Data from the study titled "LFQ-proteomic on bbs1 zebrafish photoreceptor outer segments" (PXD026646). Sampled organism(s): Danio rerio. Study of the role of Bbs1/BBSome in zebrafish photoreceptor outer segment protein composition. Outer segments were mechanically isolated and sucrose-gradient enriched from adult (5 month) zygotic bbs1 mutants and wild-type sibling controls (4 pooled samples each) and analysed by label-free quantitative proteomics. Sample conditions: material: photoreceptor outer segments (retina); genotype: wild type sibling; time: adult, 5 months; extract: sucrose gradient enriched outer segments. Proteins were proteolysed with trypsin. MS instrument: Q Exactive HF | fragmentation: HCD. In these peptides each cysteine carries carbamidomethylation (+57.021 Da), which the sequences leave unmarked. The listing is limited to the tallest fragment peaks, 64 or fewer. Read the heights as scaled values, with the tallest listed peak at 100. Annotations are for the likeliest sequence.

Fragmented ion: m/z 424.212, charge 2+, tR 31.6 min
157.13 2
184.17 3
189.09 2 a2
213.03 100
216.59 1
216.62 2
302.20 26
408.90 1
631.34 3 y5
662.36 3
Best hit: SEDDILR [about even, 60%]
Observed mass: 846.409 Da